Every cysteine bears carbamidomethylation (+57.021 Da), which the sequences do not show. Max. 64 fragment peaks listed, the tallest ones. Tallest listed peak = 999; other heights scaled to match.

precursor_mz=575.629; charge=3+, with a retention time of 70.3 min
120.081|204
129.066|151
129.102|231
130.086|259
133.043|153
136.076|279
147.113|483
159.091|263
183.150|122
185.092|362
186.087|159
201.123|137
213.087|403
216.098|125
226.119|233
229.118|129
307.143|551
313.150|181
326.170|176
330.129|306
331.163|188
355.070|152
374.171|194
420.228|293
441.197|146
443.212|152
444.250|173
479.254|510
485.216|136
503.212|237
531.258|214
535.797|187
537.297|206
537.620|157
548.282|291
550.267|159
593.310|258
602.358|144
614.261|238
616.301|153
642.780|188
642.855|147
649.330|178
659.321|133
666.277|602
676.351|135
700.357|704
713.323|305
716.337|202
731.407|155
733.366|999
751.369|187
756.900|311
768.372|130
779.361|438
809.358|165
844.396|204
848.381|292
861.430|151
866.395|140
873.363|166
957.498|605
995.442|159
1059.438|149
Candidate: DPIDVDLPEEAERVK - confident, 99%
Elemental formula: C74H121N19O28; Explained intensity: 35%; Species: Homo sapiens; Neutral mass: 1723.865 Da
Fragment ions:
120.081|204 (?)
129.066|151 (?)
129.102|231 (y1-H2O)
130.086|259 (y1-NH3)
133.043|153 (?)
136.076|279 (?)
147.113|483 (y1)
159.091|263 (?)
183.150|122 (?)
185.092|362 (a2)
186.087|159 (?)
201.123|137 (?)
213.087|403 (b2)
216.098|125 (?)
226.119|233 (?)
229.118|129 (?)
307.143|551 (?)
313.150|181 (?)
326.170|176 (b3)
330.129|306 (internal-DVD)
331.163|188 (?)
355.070|152 (?)
374.171|194 (?)
420.228|293 (?)
441.197|146 (b4)
443.212|152 (internal-IDVD)
444.250|173 (?)
479.254|510 (y8²⁺)
485.216|136 (?)
503.212|237 (?)
531.258|214 (?)
535.797|187 (y9²⁺)
537.297|206 (?)
537.620|157 (?)
548.282|291 (?)
550.267|159 (?)
593.310|258 (y10²⁺)
602.358|144 (y5)
614.261|238 (?)
616.301|153 (?)
642.780|188 (?)
642.855|147 (?)
649.330|178 (?)
659.321|133 (?)
666.277|602 (?)
676.351|135 (?)
700.357|704 (y12²⁺)
713.323|305 (?)
716.337|202 (?)
731.407|155 (y6)
733.366|999 (?)
751.369|187 (?)
756.900|311 (y13²⁺)
768.372|130 (b7)
779.361|438 (?)
809.358|165 (?)
844.396|204 (?)
848.381|292 (?)
861.430|151 (?)
866.395|140 (?)
873.363|166 (?)
957.498|605 (y8)
995.442|159 (?)
1059.438|149 (?)

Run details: The sample originates from Homo sapiens. Conditions of this sample: strain: U2OS; treatment: hydroxyurea; time: 24 h; extract: His10-SUMO-2 conjugate purification (denaturing). Digested with trypsin. For these spectra the fragmentation method was HCD.